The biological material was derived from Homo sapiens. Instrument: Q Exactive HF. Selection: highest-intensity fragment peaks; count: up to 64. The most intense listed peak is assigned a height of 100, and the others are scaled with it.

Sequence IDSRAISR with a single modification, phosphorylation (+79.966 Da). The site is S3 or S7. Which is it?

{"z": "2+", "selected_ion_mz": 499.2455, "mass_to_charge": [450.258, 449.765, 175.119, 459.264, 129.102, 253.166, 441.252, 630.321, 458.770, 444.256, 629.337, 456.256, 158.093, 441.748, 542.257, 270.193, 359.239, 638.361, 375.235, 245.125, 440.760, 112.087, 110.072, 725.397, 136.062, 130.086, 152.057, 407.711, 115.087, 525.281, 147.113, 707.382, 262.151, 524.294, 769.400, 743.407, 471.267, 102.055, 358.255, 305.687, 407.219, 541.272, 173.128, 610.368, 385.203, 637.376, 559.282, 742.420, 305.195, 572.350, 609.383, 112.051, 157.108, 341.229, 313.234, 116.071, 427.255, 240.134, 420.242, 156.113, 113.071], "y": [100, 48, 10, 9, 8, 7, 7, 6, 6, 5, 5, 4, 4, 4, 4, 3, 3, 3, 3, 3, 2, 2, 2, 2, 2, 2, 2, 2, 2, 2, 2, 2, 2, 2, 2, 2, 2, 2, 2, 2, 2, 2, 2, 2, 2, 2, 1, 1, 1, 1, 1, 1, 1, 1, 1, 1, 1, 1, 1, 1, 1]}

A fit to y2 at 262.151 and y3 at 375.235 is obtained with S3 and not with S7. The modification is located at S3, i.e. IDS(ph)RAISR.

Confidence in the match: 0.98
Fragment matches: 175.119 y1 +R, 262.151 y2 +S, 375.235 y3 +I, 157.108 y1-H2O, 158.093 y1-NH3, 245.125 y2-NH3, 525.281 b5-H3PO4, 638.361 b6-H3PO4, 725.397 b7-H3PO4, 450.258 prec-H3PO4 2+, 341.229 internal RAI, 112.087 imm R-NH3